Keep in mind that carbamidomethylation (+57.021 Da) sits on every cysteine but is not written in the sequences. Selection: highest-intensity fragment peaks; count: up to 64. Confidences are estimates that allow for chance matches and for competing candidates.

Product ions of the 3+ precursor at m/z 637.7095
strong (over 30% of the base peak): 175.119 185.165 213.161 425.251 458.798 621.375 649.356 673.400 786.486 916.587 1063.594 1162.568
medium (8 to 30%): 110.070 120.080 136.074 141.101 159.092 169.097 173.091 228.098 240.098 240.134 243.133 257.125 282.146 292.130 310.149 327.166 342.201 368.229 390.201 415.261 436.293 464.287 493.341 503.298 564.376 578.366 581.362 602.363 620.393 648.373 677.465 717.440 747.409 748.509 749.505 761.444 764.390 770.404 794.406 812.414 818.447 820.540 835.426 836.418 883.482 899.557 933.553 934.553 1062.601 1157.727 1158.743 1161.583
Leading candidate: (me2+4)-M(ox)LWFQGAIPAAIASAK(me2+4)R (prob. 0.40)
Neutral mass: 1910.107 Da
Fragment matches:
- immonium F, 120.080
- immonium W, 159.092
- y(1), 175.119
- int. PAA, 240.134
- int. QGA, 257.125
- b(3)-CH4SO, 415.261
- y(9)²⁺, 458.798
- y(4), 493.341
- y(5), 564.376
- y(6), 677.465
- b(6)-CH4SO, 747.409
- b(7)-CH4SO, 818.447
- y(9)-NH3, 899.557
- y(9), 916.587
- y(12), 1157.727

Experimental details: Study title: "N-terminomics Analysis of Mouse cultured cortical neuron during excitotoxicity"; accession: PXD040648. Sample from Mus musculus. The study asks which neuronal proteins are proteolytically processed during glutamate-induced excitotoxicity, using N-terminomics (TAILS) on cultured mouse cortical neurons. Untreated neurons and neurons treated with 100 µM glutamate, with or without 20 µM calpeptin, for 30 or 240 min were differentially dimethyl-labelled and combined 1:1, in three biological replicates. These runs appear to be fractions of a calpeptin plus glutamate, 240 min, replicate 3 mix. Sample conditions: strain: C57BL/6; material: primary cortical neurons (embryonic, 7 days in vitro); medium: neurobasal medium with B27; extract: N-terminal peptide enrichment (TAILS); fraction: fraction 2. Proteolytic enzyme: trypsin. The instrument in this experiment was LTQ Orbitrap; ions were fragmented by HCD.